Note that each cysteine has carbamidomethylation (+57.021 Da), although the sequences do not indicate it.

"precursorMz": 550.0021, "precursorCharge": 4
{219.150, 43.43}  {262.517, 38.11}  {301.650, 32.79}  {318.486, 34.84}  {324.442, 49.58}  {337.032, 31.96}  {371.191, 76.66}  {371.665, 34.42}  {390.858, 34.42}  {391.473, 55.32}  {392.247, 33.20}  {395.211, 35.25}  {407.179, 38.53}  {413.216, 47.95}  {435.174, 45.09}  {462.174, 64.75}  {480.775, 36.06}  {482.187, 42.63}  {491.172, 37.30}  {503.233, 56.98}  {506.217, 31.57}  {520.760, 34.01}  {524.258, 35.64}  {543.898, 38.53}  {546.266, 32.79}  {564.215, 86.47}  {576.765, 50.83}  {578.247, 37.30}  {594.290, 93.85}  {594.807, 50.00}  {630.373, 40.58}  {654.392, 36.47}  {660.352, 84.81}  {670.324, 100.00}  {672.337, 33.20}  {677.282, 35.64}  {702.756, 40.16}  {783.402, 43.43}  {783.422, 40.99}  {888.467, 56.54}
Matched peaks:
- internal QEL, 371.19
- y3-H2O, 395.21
- b3-H2O, 435.17
- y8²⁺, 520.76
- y4-H2O, 524.26
- b4-H2O, 564.22
- y9²⁺, 594.29
- y5, 670.32
- y6, 783.40
Hits:
  EWHELEGEFQELQETHR | 90%
Modifications: none; Calculated mass: 2195.9872 Da; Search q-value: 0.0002; Protein match: Transmembrane protein 120B (TMEM120B, A0PK00); Location: 11-27; Observed mass: 2195.979 Da

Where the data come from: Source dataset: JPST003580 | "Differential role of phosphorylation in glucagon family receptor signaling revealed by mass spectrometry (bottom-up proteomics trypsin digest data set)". Material from Homo sapiens was analysed. Conditions of this sample: strain: FreeStyle 293-F; material: cells; treatment: biotinylated GCGR agonist; dose: 1 µM; time: 10 min. Proteolytic enzyme: trypsin.